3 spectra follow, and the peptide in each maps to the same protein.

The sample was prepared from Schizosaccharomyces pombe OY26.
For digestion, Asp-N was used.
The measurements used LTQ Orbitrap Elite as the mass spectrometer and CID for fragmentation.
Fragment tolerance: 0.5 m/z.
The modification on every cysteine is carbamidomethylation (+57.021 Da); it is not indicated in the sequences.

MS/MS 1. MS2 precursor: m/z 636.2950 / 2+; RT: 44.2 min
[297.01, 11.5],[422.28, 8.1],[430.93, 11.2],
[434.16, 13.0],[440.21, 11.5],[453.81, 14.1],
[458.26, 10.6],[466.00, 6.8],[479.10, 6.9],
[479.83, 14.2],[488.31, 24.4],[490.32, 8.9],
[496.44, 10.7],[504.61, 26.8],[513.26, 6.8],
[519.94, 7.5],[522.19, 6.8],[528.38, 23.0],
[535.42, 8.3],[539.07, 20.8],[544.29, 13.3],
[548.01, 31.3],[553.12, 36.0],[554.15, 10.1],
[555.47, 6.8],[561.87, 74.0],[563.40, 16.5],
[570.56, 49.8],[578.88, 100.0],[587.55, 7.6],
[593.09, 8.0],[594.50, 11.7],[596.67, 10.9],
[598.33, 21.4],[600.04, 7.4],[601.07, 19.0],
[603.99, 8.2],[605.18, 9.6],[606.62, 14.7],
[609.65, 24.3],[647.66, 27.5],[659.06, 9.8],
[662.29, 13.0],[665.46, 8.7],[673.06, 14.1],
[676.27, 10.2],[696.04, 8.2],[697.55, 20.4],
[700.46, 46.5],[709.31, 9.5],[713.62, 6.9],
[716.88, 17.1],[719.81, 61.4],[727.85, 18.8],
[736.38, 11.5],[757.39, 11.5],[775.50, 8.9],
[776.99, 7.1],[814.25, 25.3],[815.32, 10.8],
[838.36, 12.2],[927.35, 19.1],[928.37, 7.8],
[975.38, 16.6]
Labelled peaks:
y2: 297.01
y3: 434.16
y5: 700.46
y6: 814.25
y7: 927.35
y8^2: 528.38
y9^2: 578.88
b4: 458.26
b6: 709.31
b7: 838.36
b8: 975.38
b9^2: 561.87
b4-18: 440.21
y6 iso1: 815.32
y7 iso1: 928.37
Assignment: DTKINHEHFM
Probability: 0.99

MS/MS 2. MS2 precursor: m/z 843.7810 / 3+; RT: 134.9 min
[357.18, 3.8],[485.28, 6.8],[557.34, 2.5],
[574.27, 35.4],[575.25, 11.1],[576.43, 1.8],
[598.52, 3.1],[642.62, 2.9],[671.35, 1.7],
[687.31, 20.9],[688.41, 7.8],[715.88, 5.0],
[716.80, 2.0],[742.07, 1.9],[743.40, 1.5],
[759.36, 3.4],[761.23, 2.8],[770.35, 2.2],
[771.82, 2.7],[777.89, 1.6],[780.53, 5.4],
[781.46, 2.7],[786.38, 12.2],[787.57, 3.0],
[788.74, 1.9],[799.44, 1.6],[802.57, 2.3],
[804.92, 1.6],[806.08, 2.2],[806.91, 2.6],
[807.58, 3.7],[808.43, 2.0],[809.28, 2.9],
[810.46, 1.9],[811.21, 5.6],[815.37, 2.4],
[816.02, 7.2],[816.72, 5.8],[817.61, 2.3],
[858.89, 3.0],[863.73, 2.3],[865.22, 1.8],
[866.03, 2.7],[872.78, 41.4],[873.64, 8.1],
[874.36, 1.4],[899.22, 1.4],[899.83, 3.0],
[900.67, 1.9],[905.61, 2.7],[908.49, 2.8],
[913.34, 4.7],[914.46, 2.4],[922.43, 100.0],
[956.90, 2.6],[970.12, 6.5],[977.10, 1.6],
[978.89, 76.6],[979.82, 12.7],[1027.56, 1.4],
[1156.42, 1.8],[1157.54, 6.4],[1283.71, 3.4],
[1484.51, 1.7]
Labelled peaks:
y5: 574.27
y6: 687.31
y7: 786.38
b7: 671.35
b8: 799.44
b12: 1283.71
b13^2: 715.88
b14^2: 780.53
b15^2: 816.02
b16^2: 872.78
b17^2: 922.43
b18^2: 978.89
b15-18^2: 806.91
y5 iso1: 575.25
y6 iso1: 688.41
y7 iso1: 787.57
Assignment: DIGGLSKQIEELFEAIVLPMQQA
Probability: 0.99

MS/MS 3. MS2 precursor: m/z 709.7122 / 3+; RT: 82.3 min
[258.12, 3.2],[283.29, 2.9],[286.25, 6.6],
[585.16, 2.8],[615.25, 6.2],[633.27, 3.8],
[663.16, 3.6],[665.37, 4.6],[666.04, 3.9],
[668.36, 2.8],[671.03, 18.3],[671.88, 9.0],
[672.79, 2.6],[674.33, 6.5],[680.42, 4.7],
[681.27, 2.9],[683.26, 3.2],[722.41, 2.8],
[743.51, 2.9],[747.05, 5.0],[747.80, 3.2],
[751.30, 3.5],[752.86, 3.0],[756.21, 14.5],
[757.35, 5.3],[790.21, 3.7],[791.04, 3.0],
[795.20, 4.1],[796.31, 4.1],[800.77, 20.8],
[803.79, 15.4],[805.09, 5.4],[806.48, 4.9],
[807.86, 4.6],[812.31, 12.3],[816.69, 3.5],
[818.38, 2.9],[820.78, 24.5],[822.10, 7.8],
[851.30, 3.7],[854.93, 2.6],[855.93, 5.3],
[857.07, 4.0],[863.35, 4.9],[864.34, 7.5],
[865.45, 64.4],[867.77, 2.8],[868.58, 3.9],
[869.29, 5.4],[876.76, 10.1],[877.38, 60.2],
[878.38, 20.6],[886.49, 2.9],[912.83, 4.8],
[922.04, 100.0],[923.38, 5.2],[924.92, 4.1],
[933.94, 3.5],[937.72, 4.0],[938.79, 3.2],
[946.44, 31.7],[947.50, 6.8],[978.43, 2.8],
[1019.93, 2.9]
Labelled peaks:
y14^2: 865.45
b3: 286.25
b8: 886.49
b16^2: 946.44
a3: 258.12
y13^2 or b14^2: 800.77
Assignment: DGILEVQMRKSKTLQYFA
Probability: 0.99

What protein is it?
26S proteasome regulatory subunit 6A (tbp1, O14126).

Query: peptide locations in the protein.
DIGGLSKQIEELFEAIVLPMQQA (186-208), DTKINHEHFM (411-420), DGILEVQMRKSKTLQYFA (421-438).

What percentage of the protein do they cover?
In residues: 51 of 438, or 12%.